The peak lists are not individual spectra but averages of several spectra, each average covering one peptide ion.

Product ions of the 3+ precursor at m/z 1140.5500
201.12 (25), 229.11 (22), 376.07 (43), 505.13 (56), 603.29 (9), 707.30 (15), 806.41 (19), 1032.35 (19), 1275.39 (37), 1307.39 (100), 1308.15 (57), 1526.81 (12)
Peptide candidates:
1. DIM(+15.99)EMVAPAGPMYQ(+0.98)AGTLSGNPLAM(+15.99)TAGIHTLK	35%
2. DIM(+15.99)EMVAPAGPM(+15.99)YQAGTLSGN(+0.98)PLAMTAGIHTLK	10%
3. DIM(+15.99)EMVAPAGPM(+15.99)YQ(+0.98)AGTLSGNPLAMTAGIHTLK	10%
Peak annotations (first sequence): {"y15": 1526.81, "y26++": 1307.39, "b2": 229.11, "b3": 376.07, "b4": 505.13, "b7": 806.41, "a2": 201.12, "a6": 707.30}

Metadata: The sample under study is from Zea mays. Fragmented by HCD. Low-resolution MS/MS; allow 0.5 m/z on fragment masses.